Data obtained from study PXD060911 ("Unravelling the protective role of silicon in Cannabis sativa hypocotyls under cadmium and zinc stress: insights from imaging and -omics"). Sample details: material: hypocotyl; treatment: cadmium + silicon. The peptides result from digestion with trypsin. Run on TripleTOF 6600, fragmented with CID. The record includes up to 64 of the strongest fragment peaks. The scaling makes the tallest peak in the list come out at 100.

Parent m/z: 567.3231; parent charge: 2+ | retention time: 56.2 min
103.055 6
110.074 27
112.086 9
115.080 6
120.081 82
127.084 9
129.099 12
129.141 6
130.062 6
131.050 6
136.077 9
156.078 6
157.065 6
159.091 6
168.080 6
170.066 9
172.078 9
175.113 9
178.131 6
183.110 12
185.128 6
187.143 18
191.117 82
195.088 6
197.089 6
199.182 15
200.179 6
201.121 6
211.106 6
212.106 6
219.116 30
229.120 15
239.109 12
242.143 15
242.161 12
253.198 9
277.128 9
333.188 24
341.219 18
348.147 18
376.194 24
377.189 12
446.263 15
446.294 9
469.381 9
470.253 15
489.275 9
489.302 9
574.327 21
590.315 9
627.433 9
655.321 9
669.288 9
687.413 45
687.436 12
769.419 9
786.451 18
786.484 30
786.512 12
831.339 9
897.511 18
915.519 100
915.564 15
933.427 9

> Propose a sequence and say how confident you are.
AFEVLQIWK
Chance of being right: 99%

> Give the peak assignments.
333.188 (y2 +WK), 574.327 (y4 +QI), 687.413 (y5 +L), 786.484 (y6 +V), 915.519 (y7 +E), 348.147 (b3 +AFE), 897.511 (y7-H2O), 191.117 (a2), 470.253 (internal EVLQ), 120.081 (immonium F), 159.091 (immonium W)

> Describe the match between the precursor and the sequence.
The deviation from the calculated m/z of 567.3213 is +3.1 ppm.

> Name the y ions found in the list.
y2, y4, y5, y6 and y7.